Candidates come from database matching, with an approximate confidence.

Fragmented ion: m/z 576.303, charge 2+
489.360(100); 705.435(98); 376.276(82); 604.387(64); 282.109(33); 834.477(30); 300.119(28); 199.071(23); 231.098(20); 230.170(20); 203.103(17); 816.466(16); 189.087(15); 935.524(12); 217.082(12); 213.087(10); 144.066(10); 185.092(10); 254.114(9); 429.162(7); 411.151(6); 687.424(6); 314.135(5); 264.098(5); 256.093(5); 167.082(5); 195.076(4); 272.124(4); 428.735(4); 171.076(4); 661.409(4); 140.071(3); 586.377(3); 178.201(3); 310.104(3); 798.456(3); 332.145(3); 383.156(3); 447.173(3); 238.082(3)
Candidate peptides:
- DTTETDLK(+229.16) (firm)
From protein: von Willebrand factor A domain-containing protein 8 (Vwa8, Q8CC88)
Location: 138-145
Precursor neutral mass: 1150.591 Da
Interpreted peaks: {"185.092": "int. TT-18", "189.087": "a2", "199.071": "b2-18", "203.103": "int. TT", "213.087": "int. TE-18", "217.082": "b2", "230.170": "tag ion", "231.098": "int. TE", "300.119": "b3-18", "314.135": "int. TTE-18", "332.145": "int. TTE", "376.276": "y1", "429.162": "b4-18", "447.173": "b4", "489.360": "y2", "586.377": "y3-18", "604.387": "y3", "687.424": "y4-18", "705.435": "y4", "816.466": "y5-18", "834.477": "y5", "935.524": "y6"}

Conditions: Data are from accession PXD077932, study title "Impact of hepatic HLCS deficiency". The sample was obtained from Mus musculus. Experimental condition: run type: fraction series; material: liver; genotype: Hlcs floxed; time: 24 h fasted; tmt mix: eGFP-injected control and iCre-injected Hlcs liver knockout; fraction: 20. The protease here was trypsin. Peptides were fragmented with HCD and the spectra were recorded on Orbitrap Fusion Lumos.